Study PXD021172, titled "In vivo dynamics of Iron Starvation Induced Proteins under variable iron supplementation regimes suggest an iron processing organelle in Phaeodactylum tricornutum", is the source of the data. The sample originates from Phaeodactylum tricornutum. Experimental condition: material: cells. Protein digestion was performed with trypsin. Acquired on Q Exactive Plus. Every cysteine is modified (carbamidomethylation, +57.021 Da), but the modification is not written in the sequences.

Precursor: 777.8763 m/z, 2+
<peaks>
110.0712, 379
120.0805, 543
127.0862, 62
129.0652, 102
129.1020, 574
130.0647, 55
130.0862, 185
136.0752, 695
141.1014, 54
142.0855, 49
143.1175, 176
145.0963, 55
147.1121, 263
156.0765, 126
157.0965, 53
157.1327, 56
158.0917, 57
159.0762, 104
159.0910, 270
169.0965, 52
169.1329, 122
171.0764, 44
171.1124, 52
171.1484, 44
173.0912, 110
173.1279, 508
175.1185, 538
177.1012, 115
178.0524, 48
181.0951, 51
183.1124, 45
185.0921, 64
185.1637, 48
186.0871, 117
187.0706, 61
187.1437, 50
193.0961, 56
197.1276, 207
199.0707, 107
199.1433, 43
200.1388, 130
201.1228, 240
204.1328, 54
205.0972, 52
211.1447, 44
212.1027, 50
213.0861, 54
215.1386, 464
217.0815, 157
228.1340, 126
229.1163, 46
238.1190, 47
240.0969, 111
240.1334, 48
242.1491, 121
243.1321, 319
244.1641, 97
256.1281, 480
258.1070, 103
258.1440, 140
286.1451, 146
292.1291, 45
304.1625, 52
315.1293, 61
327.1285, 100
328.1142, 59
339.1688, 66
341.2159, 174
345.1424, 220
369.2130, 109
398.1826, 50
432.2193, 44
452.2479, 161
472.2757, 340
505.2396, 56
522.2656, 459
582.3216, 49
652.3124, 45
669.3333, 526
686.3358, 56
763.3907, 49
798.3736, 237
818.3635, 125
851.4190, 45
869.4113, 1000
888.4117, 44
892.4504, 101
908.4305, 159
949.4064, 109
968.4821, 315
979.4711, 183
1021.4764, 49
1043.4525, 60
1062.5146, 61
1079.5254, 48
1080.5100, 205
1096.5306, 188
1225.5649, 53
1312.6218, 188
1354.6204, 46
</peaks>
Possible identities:
- LESEQVAEFPSYR - 0.99
Molecular formula: C69H103N17O24; Monoisotopic mass: 1553.7362 Da; Matched intensity: 38%; Source protein: Helicase ATP-binding domain-containing protein (PTTT1_LOCUS40659, A0A8J9X5G1); Location: 655-667; Order not fixed by the main ion series: L1-E2, P10-Y12
Annotated peaks: y1 (175.1185); y4 (522.2656); y5 (669.3333); y6 (798.3736); y7 (869.4113); y8 (968.4821); y9 (1096.5306); y10 (1225.5649); y11 (1312.6218); b2 (243.1321); b6 (686.3358); y1-17 (158.0917); y4-17 (505.2396); y5-17 (652.3124); y9-17 (1079.5254); a2 (215.1386); immonium F (120.0805); immonium Y (136.0752)